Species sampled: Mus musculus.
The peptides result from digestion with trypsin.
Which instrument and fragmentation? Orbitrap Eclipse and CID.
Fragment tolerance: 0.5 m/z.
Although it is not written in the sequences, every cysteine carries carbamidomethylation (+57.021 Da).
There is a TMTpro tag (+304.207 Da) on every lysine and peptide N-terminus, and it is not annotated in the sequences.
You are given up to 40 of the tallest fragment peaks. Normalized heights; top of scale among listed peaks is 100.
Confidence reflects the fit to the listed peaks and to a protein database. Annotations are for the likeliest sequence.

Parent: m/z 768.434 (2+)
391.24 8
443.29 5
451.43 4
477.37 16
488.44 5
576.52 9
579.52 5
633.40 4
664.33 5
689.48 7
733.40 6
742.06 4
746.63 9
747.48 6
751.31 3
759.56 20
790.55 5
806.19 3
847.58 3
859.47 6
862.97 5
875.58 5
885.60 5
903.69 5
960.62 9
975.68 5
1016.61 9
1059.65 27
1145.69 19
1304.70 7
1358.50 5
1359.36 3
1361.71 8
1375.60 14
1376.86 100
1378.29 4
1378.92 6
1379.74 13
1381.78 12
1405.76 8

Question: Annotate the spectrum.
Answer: 1059.65 y9, 759.56 precursor-H2O++, 1145.69 b8, 477.37 b2, 746.63 y6, 960.62 y8, 576.52 b3, 1016.61 b7, 1361.71 b10, 391.24 y3, 689.48 b4, 903.69 b6, 885.60 b6-H2O, 875.58 a6, 790.55 b5, 633.40 y5, 847.58 y7

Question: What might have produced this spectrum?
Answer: {"GDVLTLLESER": 0.99}

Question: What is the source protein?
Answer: Small ribosomal subunit protein eS28 (Rps28, P62858), residues 53 to 63.